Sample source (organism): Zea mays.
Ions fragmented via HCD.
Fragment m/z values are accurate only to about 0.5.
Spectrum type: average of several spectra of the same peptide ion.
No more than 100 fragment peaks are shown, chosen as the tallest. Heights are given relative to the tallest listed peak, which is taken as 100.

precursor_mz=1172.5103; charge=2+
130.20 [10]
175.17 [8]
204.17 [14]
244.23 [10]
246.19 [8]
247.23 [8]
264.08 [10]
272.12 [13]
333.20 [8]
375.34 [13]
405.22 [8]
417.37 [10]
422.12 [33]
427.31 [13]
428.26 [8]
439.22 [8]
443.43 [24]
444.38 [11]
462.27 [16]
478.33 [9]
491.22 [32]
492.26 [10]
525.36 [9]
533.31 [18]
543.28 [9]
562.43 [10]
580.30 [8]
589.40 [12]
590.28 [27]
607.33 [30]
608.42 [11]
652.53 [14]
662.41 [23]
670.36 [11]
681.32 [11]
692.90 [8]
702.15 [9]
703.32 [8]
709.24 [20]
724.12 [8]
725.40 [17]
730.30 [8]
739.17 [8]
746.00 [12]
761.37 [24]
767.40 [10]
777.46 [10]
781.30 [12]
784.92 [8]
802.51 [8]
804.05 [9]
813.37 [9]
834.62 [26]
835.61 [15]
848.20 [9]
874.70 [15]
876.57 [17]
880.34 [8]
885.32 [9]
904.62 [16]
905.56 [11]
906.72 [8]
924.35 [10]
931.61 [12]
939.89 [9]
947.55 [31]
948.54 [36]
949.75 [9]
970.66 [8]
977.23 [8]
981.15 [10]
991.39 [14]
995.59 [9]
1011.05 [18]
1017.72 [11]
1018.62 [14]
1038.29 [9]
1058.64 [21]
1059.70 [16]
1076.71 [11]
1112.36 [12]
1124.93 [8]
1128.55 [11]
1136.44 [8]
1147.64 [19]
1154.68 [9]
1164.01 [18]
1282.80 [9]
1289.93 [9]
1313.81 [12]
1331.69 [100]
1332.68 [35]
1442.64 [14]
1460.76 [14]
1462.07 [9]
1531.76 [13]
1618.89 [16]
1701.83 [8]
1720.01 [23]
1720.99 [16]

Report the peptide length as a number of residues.
The peptide is 22 residues long.

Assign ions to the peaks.
204.17	y2 +GK
333.20	y3 +E
462.27	y4 +E
533.31	y5 +A
662.41	y6 +E
761.37	y7 +V
876.57	y8 +D
991.39	y9 +D
1147.64	y11 +GV
1331.69	y13 +PS
1460.76	y14 +E
1531.76	y15 +A
1618.89	y16 +S
1720.01	y17 +T
439.22	b3 +QYM(ox)
813.37	b7
130.20	y1-NH3
1701.83	y17-H2O
422.12	b3-NH3
607.33	b5-H2O
709.24	b6-NH3
995.59	b9-H2O
1332.68	y13 13C
1720.99	y17 13C

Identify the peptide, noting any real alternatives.
QYM(ox)SVTSAEPSGVDDVEAEEGK (confidence 0.99)

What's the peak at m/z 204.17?
Peak at m/z 204.17, assigned y2: the last 2 residues (GK), charge 1+.